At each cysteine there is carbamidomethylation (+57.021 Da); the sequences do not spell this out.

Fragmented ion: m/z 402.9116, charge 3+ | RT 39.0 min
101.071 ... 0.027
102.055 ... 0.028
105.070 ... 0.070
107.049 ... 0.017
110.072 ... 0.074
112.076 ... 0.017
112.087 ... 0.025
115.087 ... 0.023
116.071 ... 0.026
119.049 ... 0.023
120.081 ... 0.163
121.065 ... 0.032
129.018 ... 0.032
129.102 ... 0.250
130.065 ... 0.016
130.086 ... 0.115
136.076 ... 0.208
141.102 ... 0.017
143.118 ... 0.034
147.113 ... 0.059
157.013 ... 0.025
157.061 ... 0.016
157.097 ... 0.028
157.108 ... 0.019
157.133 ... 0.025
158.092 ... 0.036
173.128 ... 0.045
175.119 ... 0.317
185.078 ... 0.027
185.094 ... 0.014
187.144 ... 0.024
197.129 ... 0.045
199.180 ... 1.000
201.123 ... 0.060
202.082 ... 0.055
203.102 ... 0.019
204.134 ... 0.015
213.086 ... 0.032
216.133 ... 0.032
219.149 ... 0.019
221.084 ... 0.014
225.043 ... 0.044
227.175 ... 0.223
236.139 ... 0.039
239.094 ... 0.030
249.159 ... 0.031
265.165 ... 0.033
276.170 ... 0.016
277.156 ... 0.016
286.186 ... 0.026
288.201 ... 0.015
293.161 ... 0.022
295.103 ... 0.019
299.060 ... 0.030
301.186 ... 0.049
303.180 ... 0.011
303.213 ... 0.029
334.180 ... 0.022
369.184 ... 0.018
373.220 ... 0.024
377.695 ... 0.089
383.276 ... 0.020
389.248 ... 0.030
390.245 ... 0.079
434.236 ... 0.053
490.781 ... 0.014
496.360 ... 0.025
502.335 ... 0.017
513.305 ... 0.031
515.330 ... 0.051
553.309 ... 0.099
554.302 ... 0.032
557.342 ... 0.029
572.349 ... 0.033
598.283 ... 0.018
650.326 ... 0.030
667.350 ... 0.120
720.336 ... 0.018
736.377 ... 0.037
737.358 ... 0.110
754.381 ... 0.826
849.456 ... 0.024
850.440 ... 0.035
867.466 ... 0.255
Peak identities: 112.09 -> immonium R-17; 136.08 -> immonium Y; 157.11 -> y1-18; 158.09 -> y1-17; 173.13 -> IS-28 internal; 175.12 -> y1; 199.18 -> a2; 201.12 -> IS internal; 202.08 -> SN internal; 216.13 -> SK internal; 227.18 -> b2; 277.16 -> y4^2; 286.19 -> y2-17; 303.21 -> y2; 334.18 -> y5^2; 369.18 -> y6-17^2; 373.22 -> y3-17; 377.70 -> y6^2; 390.25 -> y3; 434.24 -> y7^2; 490.78 -> y8^2; 553.31 -> y4; 650.33 -> y5-17; 667.35 -> y5; 736.38 -> y6-18; 737.36 -> y6-17; 754.38 -> y6; 849.46 -> y7-18; 850.44 -> y7-17; 867.47 -> y7
Rank 1: IIIISNYSKR
Probability: 0.99
Molecular formula: C55H95N15O15
Calculated monoisotopic mass: 1205.7132 Da
Matched intensity: 67%
Protein's organism: Homo sapiens

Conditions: Sample: Homo sapiens. Sample details: material: peripheral blood mononuclear cells; treatment: untreated control; extract: nuclear proteins; method: Q Exactive LC-MS/MS. The proteins underwent trypsin digestion. Fragmentation | HCD.